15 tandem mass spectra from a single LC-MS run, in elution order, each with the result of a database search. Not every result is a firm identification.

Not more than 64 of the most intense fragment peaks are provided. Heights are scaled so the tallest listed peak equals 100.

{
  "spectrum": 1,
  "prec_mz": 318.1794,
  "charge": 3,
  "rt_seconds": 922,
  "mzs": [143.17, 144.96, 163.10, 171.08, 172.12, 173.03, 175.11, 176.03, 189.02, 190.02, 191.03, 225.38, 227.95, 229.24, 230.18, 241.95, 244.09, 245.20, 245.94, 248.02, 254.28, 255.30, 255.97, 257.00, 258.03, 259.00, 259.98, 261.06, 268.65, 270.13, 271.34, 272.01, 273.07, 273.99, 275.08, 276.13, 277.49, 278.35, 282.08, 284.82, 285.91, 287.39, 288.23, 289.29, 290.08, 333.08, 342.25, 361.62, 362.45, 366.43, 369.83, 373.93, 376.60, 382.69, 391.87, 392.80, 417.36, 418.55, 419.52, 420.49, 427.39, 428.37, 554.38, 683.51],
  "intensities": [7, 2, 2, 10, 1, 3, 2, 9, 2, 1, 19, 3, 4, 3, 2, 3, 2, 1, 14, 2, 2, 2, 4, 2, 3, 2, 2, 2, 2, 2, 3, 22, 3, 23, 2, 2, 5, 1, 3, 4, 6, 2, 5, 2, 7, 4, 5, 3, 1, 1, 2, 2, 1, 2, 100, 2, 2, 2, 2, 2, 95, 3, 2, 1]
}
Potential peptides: {"VAVEHLER": "80%", "VAVEHEIR": "10%"}
Precursor neutral mass: 951.516 Da
Peak assignments, assuming the first: y3 = 417.36; y4 = 554.38; y5++ = 342.25; y6++ = 391.87; y7++ = 427.39; b2 = 171.08; b4-H2O++ = 191.03; a2 = 143.17

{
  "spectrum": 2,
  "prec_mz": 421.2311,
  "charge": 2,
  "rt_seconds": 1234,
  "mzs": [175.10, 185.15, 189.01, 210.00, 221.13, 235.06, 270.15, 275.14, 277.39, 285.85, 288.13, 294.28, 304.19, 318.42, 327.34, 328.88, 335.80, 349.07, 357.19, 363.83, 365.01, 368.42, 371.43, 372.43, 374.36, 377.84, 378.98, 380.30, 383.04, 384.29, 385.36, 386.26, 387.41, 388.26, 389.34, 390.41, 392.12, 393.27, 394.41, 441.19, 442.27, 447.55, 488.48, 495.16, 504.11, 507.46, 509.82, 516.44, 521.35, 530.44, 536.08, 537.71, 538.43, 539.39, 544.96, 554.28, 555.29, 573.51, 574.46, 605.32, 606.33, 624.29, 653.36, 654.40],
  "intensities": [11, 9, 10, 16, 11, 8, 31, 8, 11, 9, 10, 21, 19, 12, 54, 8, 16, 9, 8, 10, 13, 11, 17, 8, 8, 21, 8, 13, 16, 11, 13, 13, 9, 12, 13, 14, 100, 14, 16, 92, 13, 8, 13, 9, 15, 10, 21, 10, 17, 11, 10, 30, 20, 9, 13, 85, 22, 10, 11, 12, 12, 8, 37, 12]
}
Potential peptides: unidentified
Precursor neutral mass: 840.448 Da

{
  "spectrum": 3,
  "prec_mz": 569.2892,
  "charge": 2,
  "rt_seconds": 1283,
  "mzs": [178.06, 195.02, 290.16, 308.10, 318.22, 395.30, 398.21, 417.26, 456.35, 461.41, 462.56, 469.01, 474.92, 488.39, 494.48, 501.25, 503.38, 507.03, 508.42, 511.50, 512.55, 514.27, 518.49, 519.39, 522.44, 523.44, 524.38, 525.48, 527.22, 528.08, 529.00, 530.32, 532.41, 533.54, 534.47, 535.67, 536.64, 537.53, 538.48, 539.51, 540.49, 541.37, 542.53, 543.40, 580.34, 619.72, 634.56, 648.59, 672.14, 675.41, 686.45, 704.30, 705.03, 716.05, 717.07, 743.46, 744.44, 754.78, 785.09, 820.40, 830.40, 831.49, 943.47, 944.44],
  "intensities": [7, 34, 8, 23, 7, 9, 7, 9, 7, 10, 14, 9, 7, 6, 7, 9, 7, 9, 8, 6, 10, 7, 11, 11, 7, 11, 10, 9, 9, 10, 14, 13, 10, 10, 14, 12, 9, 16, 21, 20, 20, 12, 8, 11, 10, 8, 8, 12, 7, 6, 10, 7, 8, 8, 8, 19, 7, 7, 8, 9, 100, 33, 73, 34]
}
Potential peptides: {"GHISYYVNGK": "99%"}
Modifications: none; Precursor neutral mass: 1136.564 Da; Order not fixed by the main ion series: G1-H2, N8-K10
Peak assignments: y3 = 318.22; y4 = 417.26; y5 = 580.34; y6 = 743.46; y7 = 830.40; y8 = 943.47; b2 = 195.02; b3 = 308.10; b4 = 395.30; b7 = 820.40; b2-NH3 = 178.06; b3-H2O = 290.16; y6 13C = 744.44; y7 13C = 831.49; y8 13C = 944.44

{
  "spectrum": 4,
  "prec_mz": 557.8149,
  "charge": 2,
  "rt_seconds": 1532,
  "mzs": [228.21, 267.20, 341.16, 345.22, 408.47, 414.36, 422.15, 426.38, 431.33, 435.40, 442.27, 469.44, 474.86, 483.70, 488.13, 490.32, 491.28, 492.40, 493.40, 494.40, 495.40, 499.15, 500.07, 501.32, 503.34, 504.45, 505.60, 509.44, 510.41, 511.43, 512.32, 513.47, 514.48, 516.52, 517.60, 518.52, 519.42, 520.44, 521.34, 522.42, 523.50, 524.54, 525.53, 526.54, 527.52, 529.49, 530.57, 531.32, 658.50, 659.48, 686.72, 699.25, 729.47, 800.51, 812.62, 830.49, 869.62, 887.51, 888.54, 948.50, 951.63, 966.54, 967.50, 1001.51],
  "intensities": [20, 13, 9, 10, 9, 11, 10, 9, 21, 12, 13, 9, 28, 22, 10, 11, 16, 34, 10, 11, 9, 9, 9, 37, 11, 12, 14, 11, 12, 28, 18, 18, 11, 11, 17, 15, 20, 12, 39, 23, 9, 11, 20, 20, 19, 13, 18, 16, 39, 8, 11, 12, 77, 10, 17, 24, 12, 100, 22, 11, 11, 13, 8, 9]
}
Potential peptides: {"INGTANINAVK": "99%"}
Modifications: none; Precursor neutral mass: 1113.615 Da; Order not fixed by the main ion series: N6-I7, N8-K11
Peak assignments: y4 = 431.33; y6 = 658.50; y7 = 729.47; y8 = 830.49; y9 = 887.51; y10 = 1001.51; y10++ = 501.32; b2 = 228.21; y10-H2O++ = 492.40; b3-H2O = 267.20; y6 13C = 659.48; y9 13C = 888.54

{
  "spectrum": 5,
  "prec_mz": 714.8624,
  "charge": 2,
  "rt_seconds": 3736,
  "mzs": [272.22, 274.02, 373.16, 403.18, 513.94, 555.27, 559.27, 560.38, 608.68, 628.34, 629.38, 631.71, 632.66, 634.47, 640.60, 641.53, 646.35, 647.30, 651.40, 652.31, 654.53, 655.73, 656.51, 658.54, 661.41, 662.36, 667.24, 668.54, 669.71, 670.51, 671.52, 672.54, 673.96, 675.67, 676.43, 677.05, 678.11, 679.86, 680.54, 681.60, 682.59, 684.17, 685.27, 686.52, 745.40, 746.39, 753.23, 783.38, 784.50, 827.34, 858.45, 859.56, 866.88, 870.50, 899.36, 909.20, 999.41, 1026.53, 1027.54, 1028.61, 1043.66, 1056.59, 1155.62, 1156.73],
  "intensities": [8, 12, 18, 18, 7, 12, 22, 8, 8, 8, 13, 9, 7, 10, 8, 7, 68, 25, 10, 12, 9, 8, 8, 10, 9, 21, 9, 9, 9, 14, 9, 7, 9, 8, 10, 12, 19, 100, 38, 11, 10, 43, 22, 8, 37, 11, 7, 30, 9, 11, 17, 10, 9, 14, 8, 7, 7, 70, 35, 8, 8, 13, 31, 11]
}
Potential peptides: {"LC[Carbamidomethyl]EPALVSGEPTR": "99%"}
Modifications: carbamidomethylation on C2; Precursor neutral mass: 1427.710 Da; Order not fixed by the main ion series: P4-A5, G9-E10, P11-R13
Peak assignments: y3 = 373.16; y5 = 559.27; y6 = 646.35; y7 = 745.40; y8 = 858.45; y10 = 1026.53; y10++ = 513.94; y11 = 1155.62; y12++ = 658.54; b2 = 274.02; b3 = 403.18; b6 = 684.17; b7 = 783.38; b8 = 870.50; b10 = 1056.59; y6-H2O = 628.34; y5 13C = 560.38; y6 13C = 647.30; b6 13C = 685.27; y7 13C = 746.39; b7 13C = 784.50; y8 13C = 859.56; y10 13C = 1027.54; y11 13C = 1156.73

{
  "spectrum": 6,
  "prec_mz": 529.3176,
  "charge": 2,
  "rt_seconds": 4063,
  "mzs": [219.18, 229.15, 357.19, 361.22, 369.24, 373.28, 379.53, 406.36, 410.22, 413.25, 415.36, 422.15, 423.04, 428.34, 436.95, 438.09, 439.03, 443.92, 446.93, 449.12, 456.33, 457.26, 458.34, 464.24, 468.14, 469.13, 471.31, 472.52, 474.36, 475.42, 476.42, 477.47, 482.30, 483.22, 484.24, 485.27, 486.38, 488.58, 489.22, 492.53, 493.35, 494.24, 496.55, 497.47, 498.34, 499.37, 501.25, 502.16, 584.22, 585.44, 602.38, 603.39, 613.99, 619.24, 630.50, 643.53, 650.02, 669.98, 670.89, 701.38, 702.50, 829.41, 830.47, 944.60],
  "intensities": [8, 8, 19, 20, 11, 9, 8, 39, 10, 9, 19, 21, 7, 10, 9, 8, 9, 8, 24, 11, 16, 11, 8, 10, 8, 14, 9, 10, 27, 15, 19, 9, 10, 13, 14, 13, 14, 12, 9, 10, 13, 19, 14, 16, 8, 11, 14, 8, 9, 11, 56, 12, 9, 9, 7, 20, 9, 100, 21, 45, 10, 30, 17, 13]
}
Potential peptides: {"LDQVQLTLK": "99%"}
Modifications: none; Precursor neutral mass: 1056.621 Da; Order not fixed by the main ion series: T7-K9
Peak assignments: y3 = 361.22; y4 = 474.36; y5 = 602.38; y6 = 701.38; y7 = 829.41; y7++ = 415.36; y8 = 944.60; b2 = 229.15; b3 = 357.19; b5 = 584.22; y7-H2O++ = 406.36; b4 or y4-H2O = 456.33; y5 13C = 603.39; y6 13C = 702.50; y7 13C = 830.47

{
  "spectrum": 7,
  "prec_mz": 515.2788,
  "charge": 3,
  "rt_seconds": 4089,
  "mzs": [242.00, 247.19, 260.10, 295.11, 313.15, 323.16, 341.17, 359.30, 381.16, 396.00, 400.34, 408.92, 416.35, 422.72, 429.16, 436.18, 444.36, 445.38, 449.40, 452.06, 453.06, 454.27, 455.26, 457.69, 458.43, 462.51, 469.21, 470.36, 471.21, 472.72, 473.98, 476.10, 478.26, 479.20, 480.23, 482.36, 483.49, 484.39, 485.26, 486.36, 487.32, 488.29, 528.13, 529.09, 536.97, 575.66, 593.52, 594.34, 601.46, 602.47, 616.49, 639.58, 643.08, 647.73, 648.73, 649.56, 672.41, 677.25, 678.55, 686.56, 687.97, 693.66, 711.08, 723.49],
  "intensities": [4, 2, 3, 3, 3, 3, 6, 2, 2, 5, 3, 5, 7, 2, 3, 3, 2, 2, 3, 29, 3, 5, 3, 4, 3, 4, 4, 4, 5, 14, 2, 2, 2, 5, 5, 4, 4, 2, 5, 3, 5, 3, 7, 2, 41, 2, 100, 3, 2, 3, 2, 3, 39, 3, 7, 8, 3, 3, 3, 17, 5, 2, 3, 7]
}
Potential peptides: {"DGSVLQLTAVDNRR": "90%"}
Modifications: none; Precursor neutral mass: 1542.815 Da; Order not fixed by the main ion series: D1-G2, L7-R14
Peak assignments: y8++ = 472.72; y9++ = 536.97; y10++ = 593.52; y11++ = 643.08; y12++ = 686.56; b3 = 260.10; y12-H2O+++ = 452.06

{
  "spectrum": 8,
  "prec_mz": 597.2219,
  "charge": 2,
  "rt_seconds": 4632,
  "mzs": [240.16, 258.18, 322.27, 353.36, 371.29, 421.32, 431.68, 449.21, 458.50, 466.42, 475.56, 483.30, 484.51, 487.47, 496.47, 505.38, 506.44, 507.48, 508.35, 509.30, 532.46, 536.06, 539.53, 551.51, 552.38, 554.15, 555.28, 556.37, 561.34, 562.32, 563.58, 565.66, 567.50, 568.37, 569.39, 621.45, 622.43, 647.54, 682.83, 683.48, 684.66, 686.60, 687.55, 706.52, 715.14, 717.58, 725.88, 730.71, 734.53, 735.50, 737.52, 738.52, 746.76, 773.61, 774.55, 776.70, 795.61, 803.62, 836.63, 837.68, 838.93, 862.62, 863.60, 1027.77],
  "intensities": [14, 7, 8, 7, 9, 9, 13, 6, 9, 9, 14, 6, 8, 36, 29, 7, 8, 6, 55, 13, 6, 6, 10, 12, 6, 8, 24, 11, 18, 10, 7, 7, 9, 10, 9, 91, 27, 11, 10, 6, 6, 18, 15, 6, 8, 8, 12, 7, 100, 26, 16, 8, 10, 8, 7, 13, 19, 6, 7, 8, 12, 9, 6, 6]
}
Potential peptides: none found
Precursor neutral mass: 1192.429 Da

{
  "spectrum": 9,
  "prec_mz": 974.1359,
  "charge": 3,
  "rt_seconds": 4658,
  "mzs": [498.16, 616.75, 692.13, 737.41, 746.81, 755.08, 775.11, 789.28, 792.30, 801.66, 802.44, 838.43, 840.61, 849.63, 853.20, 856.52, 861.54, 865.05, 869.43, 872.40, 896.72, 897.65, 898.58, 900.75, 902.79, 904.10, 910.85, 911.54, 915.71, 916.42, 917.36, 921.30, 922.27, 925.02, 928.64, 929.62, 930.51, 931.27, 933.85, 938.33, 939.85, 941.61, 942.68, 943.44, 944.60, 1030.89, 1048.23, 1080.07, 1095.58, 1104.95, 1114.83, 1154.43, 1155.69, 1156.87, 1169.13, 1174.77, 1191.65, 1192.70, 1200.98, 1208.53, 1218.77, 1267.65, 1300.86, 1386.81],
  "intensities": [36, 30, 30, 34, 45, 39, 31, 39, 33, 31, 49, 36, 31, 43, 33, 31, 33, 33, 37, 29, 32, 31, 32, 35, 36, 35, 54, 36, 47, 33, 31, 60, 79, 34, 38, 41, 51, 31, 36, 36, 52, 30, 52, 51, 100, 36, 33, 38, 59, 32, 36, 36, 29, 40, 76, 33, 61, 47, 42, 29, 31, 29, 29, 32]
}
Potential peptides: unassigned
Precursor neutral mass: 2919.386 Da

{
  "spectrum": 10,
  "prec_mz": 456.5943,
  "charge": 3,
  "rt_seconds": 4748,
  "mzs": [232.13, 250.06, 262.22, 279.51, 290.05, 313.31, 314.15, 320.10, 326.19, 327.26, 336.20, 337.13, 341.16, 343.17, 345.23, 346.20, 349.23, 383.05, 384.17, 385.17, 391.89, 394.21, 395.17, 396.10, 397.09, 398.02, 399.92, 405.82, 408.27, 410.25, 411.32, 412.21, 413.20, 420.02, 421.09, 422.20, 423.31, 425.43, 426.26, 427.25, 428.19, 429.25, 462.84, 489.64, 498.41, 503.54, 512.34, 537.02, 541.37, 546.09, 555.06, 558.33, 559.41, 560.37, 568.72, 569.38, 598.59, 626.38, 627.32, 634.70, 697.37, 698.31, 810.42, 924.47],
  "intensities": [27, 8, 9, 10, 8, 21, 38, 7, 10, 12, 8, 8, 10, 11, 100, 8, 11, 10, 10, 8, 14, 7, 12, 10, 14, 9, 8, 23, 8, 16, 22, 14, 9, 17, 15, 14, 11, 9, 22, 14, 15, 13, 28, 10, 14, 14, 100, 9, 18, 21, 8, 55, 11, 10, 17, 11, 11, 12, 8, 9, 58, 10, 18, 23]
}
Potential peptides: {"VSSGLAGAVPPSLGR": "60%", "VSSGLAGVAPPSLGR": "5%"}
Precursor neutral mass: 1366.761 Da
Peak assignments, assuming the first: y2 = 232.13; y3 = 345.23; y6 = 626.38; y10 = 924.47; y10++ = 462.84; b12++ = 512.34; b13++ = 568.72; b5-H2O = 426.26

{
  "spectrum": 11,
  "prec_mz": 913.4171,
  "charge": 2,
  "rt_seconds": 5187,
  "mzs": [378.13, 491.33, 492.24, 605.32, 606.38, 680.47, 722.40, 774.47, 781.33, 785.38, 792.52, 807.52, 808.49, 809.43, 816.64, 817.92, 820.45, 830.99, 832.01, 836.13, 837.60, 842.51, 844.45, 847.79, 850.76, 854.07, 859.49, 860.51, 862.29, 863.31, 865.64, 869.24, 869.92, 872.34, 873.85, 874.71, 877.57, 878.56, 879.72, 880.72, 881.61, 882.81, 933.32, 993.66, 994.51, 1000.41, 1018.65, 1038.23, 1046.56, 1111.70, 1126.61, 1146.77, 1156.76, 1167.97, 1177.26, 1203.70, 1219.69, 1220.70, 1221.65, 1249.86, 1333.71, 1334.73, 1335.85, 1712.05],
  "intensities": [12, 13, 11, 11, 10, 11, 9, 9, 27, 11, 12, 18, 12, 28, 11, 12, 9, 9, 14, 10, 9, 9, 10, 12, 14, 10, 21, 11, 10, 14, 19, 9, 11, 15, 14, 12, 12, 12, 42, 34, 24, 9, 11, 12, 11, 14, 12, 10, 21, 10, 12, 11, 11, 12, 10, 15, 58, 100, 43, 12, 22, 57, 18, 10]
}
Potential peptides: not identified
Precursor neutral mass: 1824.820 Da

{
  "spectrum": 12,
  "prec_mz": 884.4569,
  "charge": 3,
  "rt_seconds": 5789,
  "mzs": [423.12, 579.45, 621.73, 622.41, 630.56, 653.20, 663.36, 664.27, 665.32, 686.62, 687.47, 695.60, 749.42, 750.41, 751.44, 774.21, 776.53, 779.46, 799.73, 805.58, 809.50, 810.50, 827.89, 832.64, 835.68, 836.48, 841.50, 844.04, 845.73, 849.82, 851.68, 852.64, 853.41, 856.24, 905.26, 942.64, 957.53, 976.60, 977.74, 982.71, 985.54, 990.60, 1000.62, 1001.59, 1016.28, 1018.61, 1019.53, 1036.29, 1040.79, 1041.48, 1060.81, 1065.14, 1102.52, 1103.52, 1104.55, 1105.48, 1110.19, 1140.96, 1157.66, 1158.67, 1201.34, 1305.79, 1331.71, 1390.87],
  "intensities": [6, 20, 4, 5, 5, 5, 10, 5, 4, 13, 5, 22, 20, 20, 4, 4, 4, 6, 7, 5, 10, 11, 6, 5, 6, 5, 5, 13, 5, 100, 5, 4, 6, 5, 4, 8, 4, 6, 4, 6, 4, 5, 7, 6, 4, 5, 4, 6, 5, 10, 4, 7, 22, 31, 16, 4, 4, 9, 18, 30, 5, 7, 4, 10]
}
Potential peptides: not identified
Precursor neutral mass: 2650.349 Da

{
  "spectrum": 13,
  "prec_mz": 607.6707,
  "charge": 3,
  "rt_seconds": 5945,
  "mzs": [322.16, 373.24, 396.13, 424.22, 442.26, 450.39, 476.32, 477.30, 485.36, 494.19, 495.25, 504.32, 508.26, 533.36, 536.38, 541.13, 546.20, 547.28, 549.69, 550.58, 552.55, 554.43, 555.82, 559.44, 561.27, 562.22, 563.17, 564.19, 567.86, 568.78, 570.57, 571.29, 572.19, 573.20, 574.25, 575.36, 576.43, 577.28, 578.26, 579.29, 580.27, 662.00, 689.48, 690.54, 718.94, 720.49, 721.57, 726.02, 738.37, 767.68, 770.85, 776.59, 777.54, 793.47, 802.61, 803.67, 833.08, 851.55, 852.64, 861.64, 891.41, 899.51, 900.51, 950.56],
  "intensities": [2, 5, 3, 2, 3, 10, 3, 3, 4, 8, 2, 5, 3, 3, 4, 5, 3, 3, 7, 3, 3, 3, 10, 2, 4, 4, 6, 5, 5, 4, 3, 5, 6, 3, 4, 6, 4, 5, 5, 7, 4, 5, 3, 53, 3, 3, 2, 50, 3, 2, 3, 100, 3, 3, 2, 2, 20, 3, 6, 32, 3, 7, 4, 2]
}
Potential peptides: {"VGITAGLC[Carbamidomethyl]VVIEHVPEK": "99%"}
Modifications: carbamidomethylation on C8; Precursor neutral mass: 1819.990 Da; Order not fixed by the main ion series: G6-V9, E12-V14, P15-K17
Peak assignments: y3 = 373.24; y6 = 738.37; y7 = 851.55; y8 = 950.56; y12++ = 690.54; y13++ = 726.02; y14++ = 776.59; y15++ = 833.08; y15+++ = 555.82; y16++ = 861.64; b5 = 442.26

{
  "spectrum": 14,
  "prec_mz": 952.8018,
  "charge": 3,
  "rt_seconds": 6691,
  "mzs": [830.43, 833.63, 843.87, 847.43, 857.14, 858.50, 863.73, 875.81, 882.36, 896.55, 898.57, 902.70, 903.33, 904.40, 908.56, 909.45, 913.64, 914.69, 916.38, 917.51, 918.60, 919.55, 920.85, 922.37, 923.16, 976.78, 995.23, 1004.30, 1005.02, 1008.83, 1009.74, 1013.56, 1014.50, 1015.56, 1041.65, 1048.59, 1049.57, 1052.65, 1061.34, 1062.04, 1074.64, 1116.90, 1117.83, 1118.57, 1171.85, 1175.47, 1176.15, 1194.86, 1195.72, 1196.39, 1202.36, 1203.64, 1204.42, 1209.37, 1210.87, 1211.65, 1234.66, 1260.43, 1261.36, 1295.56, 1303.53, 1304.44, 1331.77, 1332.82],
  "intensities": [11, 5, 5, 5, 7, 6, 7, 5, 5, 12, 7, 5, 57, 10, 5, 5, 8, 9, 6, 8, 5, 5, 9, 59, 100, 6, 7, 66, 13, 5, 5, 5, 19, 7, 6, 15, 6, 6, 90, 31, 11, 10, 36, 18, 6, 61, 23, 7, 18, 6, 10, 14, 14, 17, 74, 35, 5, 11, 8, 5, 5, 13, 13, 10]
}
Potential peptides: {"SYSVADLNYPSFAVNVDGVGAYKYTR": "90%"}
Modifications: none; Precursor neutral mass: 2855.384 Da; Order not fixed by the main ion series: S1-S3, P10-S11, F12-D17, G18-V19, G20-R26
Peak assignments: y7 = 858.50; y9 = 1014.50; y15++ = 830.43; y18++ = 1004.30; y19++ = 1061.34; y20++ = 1117.83; y21++ = 1175.47; y22++ = 1210.87; y23++ = 1260.43; b9 = 1013.56; y17++ or b17++ = 922.37; y9 13C = 1015.56

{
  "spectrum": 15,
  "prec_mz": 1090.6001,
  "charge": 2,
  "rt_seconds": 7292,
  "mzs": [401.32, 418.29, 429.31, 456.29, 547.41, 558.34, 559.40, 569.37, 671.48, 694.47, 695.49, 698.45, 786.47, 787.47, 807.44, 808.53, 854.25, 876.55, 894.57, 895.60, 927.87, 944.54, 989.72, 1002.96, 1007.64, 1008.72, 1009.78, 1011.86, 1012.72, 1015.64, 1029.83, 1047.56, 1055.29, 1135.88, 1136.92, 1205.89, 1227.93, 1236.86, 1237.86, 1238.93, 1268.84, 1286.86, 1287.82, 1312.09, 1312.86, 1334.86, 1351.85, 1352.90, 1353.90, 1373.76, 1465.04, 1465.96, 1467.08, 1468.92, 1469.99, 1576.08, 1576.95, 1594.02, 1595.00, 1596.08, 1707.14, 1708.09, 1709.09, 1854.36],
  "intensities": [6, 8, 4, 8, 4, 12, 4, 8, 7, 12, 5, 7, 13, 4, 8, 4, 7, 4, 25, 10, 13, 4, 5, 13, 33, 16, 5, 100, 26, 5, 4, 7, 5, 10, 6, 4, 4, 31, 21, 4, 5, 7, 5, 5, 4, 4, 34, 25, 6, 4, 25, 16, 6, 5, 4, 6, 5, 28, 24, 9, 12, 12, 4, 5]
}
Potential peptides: {"SAPAFIELDTKLSIFETGIK": "99%"}
Modifications: none; Precursor neutral mass: 2179.186 Da; Order not fixed by the main ion series: S1-A2, P3-A4, T17-K20
Peak assignments: y4 = 418.29; y5 = 547.41; y6 = 694.47; y7 = 807.44; y8 = 894.57; y9 = 1007.64; y10 = 1135.88; y11 = 1236.86; y12 = 1351.85; y13 = 1465.04; y14 = 1594.02; y15 = 1707.14; y15++ = 854.25; y16++ = 927.87; y18++ = 1011.86; b9 = 944.54; b12 = 1286.86; b13 = 1373.76; y4-NH3 = 401.32; y8-H2O = 876.55; y9-H2O = 989.72; y12-NH3 = 1334.86; y14-H2O = 1576.08; y18-H2O++ = 1002.96; b5-H2O = 456.29; b6-H2O = 569.37; b7-H2O = 698.45; b12-H2O = 1268.84; b14-H2O = 1468.92; y6 13C = 695.49; y7 13C = 808.53; y8 13C = 895.60; y9 13C = 1008.72; y10 13C = 1136.92; y11 13C = 1237.86; b12 13C = 1287.82; y12 13C = 1352.90; y13 13C = 1465.96; y14 13C = 1595.00; y15 13C = 1708.09

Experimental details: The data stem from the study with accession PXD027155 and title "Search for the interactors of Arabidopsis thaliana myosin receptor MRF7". This sample is of Arabidopsis thaliana origin. Sample details: strain: Col-0; material: whole seedlings; genotype: wild type; treatment: GFP-Trap pull-down; time: 2 weeks; medium: half-strength MS agar; extract: GFP-Trap co-immunoprecipitate, in-gel trypsin digest. The digesting enzyme was trypsin. Data were collected with CID fragmentation on LTQ Orbitrap Velos. Fragment m/z values are accurate only to about 0.5.